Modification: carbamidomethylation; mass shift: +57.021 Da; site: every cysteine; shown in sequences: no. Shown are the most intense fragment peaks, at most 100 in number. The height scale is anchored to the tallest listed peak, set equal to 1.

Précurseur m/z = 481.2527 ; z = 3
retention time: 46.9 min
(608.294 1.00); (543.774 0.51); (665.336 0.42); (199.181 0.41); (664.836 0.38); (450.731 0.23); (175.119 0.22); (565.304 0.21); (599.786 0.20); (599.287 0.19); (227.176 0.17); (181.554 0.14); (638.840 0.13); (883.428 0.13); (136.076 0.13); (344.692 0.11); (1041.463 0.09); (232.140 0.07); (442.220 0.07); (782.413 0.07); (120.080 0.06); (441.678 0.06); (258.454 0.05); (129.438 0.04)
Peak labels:
m/z 175.119: y1
m/z 344.692: y5²⁺
m/z 450.731: y7²⁺
m/z 543.774: y8²⁺
m/z 608.294: y9²⁺
m/z 664.836: y10²⁺
m/z 227.176: b2
m/z 883.428: y7-NH3
m/z 442.220: y7-NH3²⁺
m/z 599.287: y9-H2O²⁺
m/z 599.786: y9-NH3²⁺
m/z 199.181: a2
m/z 665.336: y10²⁺ isotope
Candidate sequences:
1. LLEWPDRELDR [99%]
Mods: none
Elemental formula: C64H100N18O20
Precursor error: +0.1 ppm
Intensity explained: 79%
Bonds covered: 6 of 10
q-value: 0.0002
Source protein: Protein FAM193B (FAM193B, Q96PV7)
Species: Homo sapiens
Neutral mass: 1440.736 Da

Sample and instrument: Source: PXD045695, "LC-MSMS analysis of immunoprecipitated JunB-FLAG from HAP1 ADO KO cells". The sample was prepared from Homo sapiens. The study asks whether N-terminal cysteine proteins are acetylated by NatA or oxidised by the oxygen-sensing enzyme ADO. Here, FLAG-tagged JunB was immunoprecipitated from ADO knockout HAP1 cells treated with control siRNA or siRNA against NAA10 or NAA20, with two biological replicates each. The JunB N-terminal acetylation status was then determined by LC-MS/MS. Sample details: strain: HAP1; material: cells; genotype: ADO knockout, transfected with JUNB-FLAG plasmid; health: chronic myelogenous leukemia derived cell line; treatment: non-targeting control siRNA; dose: 25 nM siRNA; medium: IMDM; extract: JUNB-FLAG immunoprecipitation (Flag-Trap), Arg-C digest. The measurements used Orbitrap Eclipse as the mass spectrometer and HCD for fragmentation.